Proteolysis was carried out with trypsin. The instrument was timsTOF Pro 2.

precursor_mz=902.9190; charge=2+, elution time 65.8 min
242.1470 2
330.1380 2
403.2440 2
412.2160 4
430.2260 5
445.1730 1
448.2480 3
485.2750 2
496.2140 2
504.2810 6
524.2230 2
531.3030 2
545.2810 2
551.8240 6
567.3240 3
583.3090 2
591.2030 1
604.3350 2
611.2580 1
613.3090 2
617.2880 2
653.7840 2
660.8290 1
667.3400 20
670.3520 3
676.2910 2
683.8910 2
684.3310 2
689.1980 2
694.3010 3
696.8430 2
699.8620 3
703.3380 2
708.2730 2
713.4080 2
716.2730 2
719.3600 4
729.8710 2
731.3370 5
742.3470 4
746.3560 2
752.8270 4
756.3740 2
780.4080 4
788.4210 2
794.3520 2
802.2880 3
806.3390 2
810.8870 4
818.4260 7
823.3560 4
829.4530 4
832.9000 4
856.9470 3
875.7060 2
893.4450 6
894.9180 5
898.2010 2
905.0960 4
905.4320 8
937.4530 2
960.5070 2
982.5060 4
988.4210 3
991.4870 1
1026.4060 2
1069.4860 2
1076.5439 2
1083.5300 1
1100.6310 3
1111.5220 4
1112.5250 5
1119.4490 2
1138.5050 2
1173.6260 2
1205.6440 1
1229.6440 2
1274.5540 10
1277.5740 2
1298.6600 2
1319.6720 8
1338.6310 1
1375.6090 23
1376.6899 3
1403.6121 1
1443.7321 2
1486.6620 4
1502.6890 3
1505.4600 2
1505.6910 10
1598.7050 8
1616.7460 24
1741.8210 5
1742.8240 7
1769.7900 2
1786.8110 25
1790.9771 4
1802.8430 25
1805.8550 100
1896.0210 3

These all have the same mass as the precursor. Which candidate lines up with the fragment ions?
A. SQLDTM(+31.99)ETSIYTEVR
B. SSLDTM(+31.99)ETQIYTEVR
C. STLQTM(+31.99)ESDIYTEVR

Answer: C
Totals of matched b and y ions: 4 for A, 3 for B and 10 for C.

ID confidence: 90%
Annotated peaks: 412.2160 -> b4-H2O, 430.2260 -> b4, 504.2810 -> y4, 667.3400 -> y5, 676.2910 -> b6-H2O, 694.3010 -> b6, 806.3390 -> b7-NH3, 823.3560 -> b7, 1111.5220 -> y9, 1112.5250 -> y9 iso1, 1138.5050 -> b10, 1274.5540 -> y10, 1375.6090 -> y11, 1486.6620 -> y12-NH3, 1598.7050 -> y13-H2O, 1616.7460 -> y13